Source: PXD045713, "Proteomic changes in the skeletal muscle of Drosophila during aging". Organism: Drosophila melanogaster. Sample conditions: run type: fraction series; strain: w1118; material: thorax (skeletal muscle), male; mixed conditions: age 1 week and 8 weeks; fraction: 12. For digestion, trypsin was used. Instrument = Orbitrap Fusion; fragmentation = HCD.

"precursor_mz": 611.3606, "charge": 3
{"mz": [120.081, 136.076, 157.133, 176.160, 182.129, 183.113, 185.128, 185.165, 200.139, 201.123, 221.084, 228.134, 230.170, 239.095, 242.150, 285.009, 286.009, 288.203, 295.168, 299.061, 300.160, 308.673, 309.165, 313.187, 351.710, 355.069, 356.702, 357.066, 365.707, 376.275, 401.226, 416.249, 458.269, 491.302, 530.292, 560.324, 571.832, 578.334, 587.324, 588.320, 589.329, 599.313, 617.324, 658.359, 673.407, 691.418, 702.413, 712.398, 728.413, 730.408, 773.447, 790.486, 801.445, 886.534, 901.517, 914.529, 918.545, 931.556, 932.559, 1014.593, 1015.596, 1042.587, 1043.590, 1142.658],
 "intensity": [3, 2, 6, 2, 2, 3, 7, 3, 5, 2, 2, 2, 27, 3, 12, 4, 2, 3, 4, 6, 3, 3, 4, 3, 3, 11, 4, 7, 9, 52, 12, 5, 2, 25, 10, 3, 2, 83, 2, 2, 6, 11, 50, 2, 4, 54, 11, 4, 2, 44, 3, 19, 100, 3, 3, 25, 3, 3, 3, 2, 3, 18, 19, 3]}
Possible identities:
#1 [TMT6plex]-WNSIALQVLSDK[TMT6plex] (prob. 99%)
Molecular formula: C78[13C]8H140N18[15N]2O23
Share of listed intensity explained: 85%
Backbone bonds with an ion: 11 of 11
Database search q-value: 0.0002
Precursor neutral mass: 1831.060 Da
Order not fixed by the main ion series: none
Peak assignments:
801.45 b5
578.33 y3
691.42 y4
376.28 y1
617.32 b3
730.41 b4
230.17 cleaved tag
491.30 y2
914.53 b6
1043.59 b7 13C
790.49 y5
1042.59 b7
242.15 int(LQ)
599.31 b3-H2O
702.41 a4
530.29 b2
185.13 int(IA)
157.13 int(IA-CO)
589.33 a3
200.14 int(QV-CO)
416.25 b1
673.41 y4-H2O
712.40 b4-H2O
313.19 int(ALQ)
560.32 y3-H2O
918.55 y6
901.52 y6-NH3
773.45 a5
183.11 int(SI-H2O)
886.53 a6
1015.60 y7-NH3 13C
228.13 int(QV)
1014.59 y7-NH3
201.12 int(SI)